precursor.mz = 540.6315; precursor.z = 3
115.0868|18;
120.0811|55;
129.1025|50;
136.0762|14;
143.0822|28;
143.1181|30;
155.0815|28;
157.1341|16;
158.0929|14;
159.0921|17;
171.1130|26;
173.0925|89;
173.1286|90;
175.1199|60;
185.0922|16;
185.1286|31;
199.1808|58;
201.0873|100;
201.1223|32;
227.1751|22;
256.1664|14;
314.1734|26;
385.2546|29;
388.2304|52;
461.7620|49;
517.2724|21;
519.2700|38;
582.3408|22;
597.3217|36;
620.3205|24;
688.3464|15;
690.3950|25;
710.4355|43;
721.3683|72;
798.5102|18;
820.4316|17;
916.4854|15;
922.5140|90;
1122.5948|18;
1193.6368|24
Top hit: AELIAAEPDKFFLR
Estimated confidence: 0.99
Also possible: -
Calculated monoisotopic mass: 1618.8719 Da
Precursor error: +0.5 ppm
Intensity explained: 58%
Backbone bonds with an ion: 8 of 13
Neutral mass: 1618.873 Da
Stretches of unproven order: A1-E2, A6-E7, P8-D9, F11-L13
Peak assignments: 115.09 AA-CO internal; 120.08 imm. F; 143.08 AA internal; 157.13 IA-CO internal; 158.09 y1-NH3; 173.09 a2; 175.12 y1; 185.13 IA internal; 199.18 LI-CO internal; 201.09 b2; 227.18 LI internal; 256.17 IAA internal; 314.17 b3; 461.76 y7^2; 517.27 y8-H2O^2; 582.34 y4; 597.32 y10^2; 710.44 y5; 922.51 y7; 1122.59 y9; 1193.64 y10

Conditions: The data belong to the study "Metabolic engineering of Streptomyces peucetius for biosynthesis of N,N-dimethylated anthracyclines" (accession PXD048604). The analysed material came from Streptomyces peucetius subsp. caesius. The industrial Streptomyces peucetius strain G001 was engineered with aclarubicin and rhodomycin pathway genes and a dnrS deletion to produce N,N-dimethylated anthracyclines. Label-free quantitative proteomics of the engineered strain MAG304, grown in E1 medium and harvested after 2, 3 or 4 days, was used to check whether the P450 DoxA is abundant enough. Protease used: trypsin. Measured on Q Exactive HF (HCD).